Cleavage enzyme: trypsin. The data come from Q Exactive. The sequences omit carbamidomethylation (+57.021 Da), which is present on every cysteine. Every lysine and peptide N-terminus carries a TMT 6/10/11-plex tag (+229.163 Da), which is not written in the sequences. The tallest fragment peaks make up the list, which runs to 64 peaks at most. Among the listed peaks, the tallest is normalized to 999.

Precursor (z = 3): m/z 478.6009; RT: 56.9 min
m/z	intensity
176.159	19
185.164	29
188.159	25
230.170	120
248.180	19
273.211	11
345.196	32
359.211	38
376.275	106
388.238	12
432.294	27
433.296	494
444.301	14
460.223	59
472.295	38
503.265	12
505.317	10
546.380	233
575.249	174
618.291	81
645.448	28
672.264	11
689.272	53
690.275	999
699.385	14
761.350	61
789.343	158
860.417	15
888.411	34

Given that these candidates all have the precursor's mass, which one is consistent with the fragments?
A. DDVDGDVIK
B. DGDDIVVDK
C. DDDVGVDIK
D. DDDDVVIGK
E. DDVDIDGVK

Candidate D, DDDDVVIGK. Count the b and y ions that match: 3 for A, 2 for B, 4 for C, 10 for D and 3 for E.

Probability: 99%
Fragment assignments: {"y1": 376.28, "y2": 433.30, "y3": 546.38, "y4": 645.45, "b1": 345.20, "b2": 460.22, "b3": 575.25, "b4": 690.28, "b5": 789.34, "b6": 888.41, "b4-H2O": 672.26, "a5": 761.35, "a6": 860.42, "whole tag": 230.17}